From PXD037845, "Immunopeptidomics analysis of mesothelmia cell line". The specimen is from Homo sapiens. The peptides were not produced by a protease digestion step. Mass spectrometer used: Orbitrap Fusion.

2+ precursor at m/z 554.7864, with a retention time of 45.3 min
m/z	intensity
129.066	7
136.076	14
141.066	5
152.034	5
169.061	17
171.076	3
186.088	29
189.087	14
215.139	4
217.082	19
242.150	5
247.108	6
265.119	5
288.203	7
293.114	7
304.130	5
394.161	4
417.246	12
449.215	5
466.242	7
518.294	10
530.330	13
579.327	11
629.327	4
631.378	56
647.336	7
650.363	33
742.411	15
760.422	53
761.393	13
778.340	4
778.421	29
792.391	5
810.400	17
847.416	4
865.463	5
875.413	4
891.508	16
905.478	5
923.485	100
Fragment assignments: [(923.485, "y7"), (631.378, "y5"), (760.422, "y6"), (186.088, "b2"), (169.061, "b2-NH3"), (742.411, "y6-H2O"), (136.076, "imm Y"), (530.330, "y4"), (417.246, "y3"), (293.114, "internal YE"), (288.203, "y2"), (905.478, "y7-H2O"), (265.119, "internal YE-CO"), (215.139, "internal TI"), (394.161, "internal YET")]
Best candidate: GQYETIERL
Conf.: 0.99
Lower-ranked matches: nothing close
Modified residues: none | Precursor mass error: +2.0 ppm | Backbone bonds with an ion: 6 of 8 | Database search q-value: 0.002 | Protein: TBC1 domain family member 10A (TBC1D10A, Q9BXI6) | Residues: 326-334 | Taxon: Homo sapiens | Measured neutral mass: 1107.558 Da
Probable second peptide in the scan: SELQALRQY (2+, m/z 554.30): b2 217.082, y3 466.242, y4 579.327, y5 650.363, y6 778.421, y7 891.508